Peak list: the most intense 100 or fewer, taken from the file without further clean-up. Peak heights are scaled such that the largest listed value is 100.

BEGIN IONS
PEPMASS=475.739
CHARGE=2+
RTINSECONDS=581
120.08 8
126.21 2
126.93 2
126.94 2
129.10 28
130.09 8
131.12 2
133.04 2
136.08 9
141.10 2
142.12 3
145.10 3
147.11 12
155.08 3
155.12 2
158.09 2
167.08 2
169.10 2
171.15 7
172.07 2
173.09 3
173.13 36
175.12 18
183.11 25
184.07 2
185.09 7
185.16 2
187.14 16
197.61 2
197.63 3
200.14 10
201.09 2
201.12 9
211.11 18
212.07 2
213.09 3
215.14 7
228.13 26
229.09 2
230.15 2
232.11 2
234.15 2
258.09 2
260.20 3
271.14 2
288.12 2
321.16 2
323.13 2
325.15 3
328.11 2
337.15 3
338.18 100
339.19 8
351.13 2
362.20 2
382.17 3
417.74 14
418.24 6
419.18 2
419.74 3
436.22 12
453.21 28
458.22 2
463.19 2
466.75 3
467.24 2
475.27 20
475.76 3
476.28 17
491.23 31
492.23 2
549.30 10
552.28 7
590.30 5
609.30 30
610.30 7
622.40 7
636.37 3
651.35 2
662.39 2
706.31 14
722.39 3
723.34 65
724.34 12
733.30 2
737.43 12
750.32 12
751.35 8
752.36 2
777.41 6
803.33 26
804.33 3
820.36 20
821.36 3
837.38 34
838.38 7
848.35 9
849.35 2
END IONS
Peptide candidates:
#1 LNNGVDYR (0.99)
Modifications: none; Elemental formula: C40H63N13O14; Calculated monoisotopic mass: 949.4617 Da; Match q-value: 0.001; Neutral mass: 949.463 Da; Order taken from the database: none
Identified fragments:
  136.08 Imm-Y
  158.09 y1-NH3
  172.07 internal-NG
  175.12 y1
  200.14 a2
  211.11 b2-NH3
  228.13 b2
  229.09 internal-NN
  271.14 internal-NGV
  321.16 y2-NH3
  325.15 b3-NH3
  338.18 y2
  339.19 y2 isotope
  382.17 b4-NH3
  453.21 y3
  552.28 y4
  609.30 y5
  610.30 y5 isotope
  706.31 y6-NH3
  723.34 y6
  724.34 y6 isotope
  820.36 y7-NH3
  821.36 y7-NH3 isotope
  837.38 y7
  838.38 y7 isotope

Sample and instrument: Enzyme used for proteolysis: trypsin. The peptide ions were fragmented by HCD.